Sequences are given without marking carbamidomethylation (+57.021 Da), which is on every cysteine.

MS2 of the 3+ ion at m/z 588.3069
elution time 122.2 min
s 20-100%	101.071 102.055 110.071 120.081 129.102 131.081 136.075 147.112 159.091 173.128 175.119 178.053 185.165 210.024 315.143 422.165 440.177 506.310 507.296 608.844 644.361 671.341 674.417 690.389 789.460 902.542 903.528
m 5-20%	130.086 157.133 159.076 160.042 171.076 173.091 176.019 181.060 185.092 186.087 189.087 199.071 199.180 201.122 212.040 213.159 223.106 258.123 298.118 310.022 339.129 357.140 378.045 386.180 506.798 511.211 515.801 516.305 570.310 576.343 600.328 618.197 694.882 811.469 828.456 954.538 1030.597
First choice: ESGTTAWQLVNSSVKR
Estimated confidence: 99%
Lower-ranked matches: none in contention
Modified residues: none
Theoretical neutral mass: 1761.9010 Da
Mass error: -1.2 ppm
Share of listed intensity explained: 37%
Bonds covered: 9 of 15
Protein match: Titin (TTN, Q8WZ42)
Location: 29709-29724
Measured neutral mass: 1761.899 Da
Order not shown by the fragments: E1-T4, S12-K15
Fragment annotation: 101.07 (Q immonium) | 102.06 (a1) | 159.09 (W immonium) | 175.12 (y1) | 189.09 (a2) | 199.07 (b2-H2O) | 357.14 (b4-H2O) | 386.18 (int AWQ) | 506.80 (y9-H2O 2+) | 507.30 (y9-NH3 2+) | 515.80 (y9 2+) | 516.31 (y9 2+ isotope) | 576.34 (y5) | 600.33 (y10-NH3 2+) | 608.84 (y10 2+) | 644.36 (y11 2+) | 690.39 (y6) | 694.88 (y12 2+) | 789.46 (y7) | 902.54 (y8) | 1030.60 (y9)

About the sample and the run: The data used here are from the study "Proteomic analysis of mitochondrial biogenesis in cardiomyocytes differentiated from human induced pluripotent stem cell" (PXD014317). Organisms in this study: Homo sapiens and Mus musculus. The sample: material: iPSC-derived cardiomyocytes; time: day 105 of differentiation; extract: mitochondria-enriched protein extract. The peptides result from digestion with trypsin. These spectra were measured on Q Exactive.